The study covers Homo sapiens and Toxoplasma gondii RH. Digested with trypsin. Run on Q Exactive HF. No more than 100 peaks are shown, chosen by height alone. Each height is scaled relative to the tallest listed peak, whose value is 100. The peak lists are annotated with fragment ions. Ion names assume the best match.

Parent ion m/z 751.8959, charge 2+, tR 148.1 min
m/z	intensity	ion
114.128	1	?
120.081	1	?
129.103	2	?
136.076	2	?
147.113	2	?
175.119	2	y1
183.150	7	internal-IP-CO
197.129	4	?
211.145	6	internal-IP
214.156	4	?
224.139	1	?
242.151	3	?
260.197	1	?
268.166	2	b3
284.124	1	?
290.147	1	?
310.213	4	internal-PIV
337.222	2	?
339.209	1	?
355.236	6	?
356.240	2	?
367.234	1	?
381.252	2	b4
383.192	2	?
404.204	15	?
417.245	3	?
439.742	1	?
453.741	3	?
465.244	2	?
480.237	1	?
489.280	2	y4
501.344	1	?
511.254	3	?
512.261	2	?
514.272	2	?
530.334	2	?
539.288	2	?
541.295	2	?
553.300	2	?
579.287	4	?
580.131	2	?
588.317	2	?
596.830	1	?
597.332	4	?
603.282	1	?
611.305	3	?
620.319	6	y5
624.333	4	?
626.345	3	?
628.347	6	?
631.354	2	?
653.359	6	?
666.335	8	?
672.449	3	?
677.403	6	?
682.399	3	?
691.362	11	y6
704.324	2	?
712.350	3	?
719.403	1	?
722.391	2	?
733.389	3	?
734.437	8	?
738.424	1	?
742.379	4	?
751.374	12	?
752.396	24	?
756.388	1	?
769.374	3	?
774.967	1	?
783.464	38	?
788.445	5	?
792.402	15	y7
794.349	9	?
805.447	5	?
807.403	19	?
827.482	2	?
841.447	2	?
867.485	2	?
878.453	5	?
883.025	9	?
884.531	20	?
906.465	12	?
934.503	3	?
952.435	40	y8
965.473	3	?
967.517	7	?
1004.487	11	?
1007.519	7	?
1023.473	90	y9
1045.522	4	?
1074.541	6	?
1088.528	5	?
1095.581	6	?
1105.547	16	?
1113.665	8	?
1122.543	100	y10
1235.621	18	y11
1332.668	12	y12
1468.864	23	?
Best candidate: GIPIVAC[+57.0215]TAMSLNR (0.99)
Modified residues: carbamidomethylation on C7 | Formula: C63H111N19O19S2 | Monoisotopic mass: 1501.7745 Da | Precursor error: +1.8 ppm | Bonds covered: 10 of 13 | Protein: orotate phosphoribosyltransferase (BN1205_074590, B9PKU3) | Protein positions: 106-119 | Species: Toxoplasma gondii